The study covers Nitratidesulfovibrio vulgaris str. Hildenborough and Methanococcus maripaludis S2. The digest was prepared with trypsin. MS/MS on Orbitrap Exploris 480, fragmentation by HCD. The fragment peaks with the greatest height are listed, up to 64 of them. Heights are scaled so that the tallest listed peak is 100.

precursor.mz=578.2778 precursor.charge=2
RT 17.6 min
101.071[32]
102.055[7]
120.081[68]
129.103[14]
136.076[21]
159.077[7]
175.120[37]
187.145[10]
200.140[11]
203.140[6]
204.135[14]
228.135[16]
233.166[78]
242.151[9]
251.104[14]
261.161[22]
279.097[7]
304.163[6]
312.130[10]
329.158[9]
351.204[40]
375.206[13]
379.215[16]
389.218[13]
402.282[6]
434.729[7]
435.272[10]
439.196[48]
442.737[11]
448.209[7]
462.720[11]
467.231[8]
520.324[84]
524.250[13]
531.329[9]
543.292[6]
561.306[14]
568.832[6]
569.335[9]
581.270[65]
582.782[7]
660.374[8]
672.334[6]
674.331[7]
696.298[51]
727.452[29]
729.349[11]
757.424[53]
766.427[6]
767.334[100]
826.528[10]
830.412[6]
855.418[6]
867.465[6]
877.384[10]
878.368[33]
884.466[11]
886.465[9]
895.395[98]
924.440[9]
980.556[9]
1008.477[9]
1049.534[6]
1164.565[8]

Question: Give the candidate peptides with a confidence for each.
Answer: FLQADGGYER
ID confidence: 99%

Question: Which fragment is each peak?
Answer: 175.120 is y(1) | 304.163 is y(2) | 467.231 is y(3) | 524.250 is y(4) | 581.270 is y(5) | 696.298 is y(6) | 767.334 is y(7) | 895.395 is y(8) | 1008.477 is y(9) | 261.161 is b(2) | 389.218 is b(3) | 877.384 is y(8)-18 | 878.368 is y(8)-17 | 439.196 is y(8)-18^2 | 233.166 is a(2) | 242.151 is int LQ | 101.071 is immonium Q | 102.055 is immonium E | 120.081 is immonium F | 136.076 is immonium Y
Probably mixed in: LGRSEEGTTTLDYEPEEVKR, charge 4, m/z 578.04; its peaks: 402.282 is y(3) | 531.329 is y(4) | 543.292 is b(5) | 660.374 is y(5) | 672.334 is b(6) | 757.424 is y(6) | 886.465 is y(7) | 1049.534 is y(8) | 1164.565 is y(9)